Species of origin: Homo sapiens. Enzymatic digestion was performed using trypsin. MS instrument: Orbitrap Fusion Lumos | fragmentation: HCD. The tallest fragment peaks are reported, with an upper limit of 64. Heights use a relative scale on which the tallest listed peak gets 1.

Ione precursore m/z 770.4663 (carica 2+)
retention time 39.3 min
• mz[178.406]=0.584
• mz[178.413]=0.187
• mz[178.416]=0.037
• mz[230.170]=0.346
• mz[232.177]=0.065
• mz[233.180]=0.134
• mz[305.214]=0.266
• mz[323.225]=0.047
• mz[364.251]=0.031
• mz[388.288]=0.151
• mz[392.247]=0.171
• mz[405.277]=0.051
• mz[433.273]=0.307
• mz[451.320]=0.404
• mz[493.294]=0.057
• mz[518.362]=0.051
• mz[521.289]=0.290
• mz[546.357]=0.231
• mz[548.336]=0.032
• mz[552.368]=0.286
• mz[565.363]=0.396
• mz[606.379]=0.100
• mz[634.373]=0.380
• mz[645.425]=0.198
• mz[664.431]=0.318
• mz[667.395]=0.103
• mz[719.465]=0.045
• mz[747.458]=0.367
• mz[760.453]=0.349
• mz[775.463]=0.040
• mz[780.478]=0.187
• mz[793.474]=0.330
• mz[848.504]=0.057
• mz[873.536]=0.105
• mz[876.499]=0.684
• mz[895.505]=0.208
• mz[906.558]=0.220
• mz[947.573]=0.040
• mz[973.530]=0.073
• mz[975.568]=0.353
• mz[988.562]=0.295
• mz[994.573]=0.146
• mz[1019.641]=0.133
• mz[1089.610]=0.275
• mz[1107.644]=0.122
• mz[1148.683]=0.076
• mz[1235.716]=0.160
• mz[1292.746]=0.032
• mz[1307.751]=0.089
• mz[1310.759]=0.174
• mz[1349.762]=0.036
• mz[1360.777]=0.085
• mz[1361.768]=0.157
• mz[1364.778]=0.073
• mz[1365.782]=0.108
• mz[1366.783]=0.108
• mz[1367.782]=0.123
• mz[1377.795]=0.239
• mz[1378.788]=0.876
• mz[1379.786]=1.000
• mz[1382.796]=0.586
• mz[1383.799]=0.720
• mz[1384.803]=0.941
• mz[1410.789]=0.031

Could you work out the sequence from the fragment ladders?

Given a precursor m/z of 770.4663 and a charge of 2+, the neutral mass equals 1538.918 Da.

y ladder as read from the C-terminus, with water plus a proton (19.018) as the base:
y1 451.320: +432.302 = K(+304.21)
y2 565.363: +114.043 = N
y3 664.431: +99.068 = V
y4 793.474: +129.043 = E
y5 906.558: +113.084 = L/I
y6 1019.641: +113.083 = L/I
y7 1148.683: +129.042 = E
Interval from the last y ion to the full peptide (MH+): 391.24 = S with the terminal +304.21

Reading the b ions from the N-terminus, with a proton (1.007) as the start:
b1 392.247: +391.240 = S with the terminal +304.21
b2 521.289: +129.042 = E
b3 634.373: +113.084 = L/I
b4 747.458: +113.085 = L/I
b5 876.499: +129.041 = E
b6 975.568: +99.069 = V
b7 1089.610: +114.042 = N
MH+ - H2O - last b ion: 432.30 = K(+304.21)

Result: [TMTpro]-SELLEVNK[TMTpro], 1538.917 Da (calculated). Telling L from I takes more than these masses.

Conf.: confident
Interpreted peaks:
ion	m/z
whole tag	305.21
a_1	364.25
b_1	392.25
y_1	451.32
a_2	493.29
b_2	521.29
y_2-NH3	548.34
y_2	565.36
a_3	606.38
b_3	634.37
y_3	664.43
a_4	719.47
b_4	747.46
y_4-H2O	775.46
y_4	793.47
a_5	848.50
b_5	876.50
y_5	906.56
a_6	947.57
b_6	975.57
y_6	1019.64
b_7	1089.61
y_7	1148.68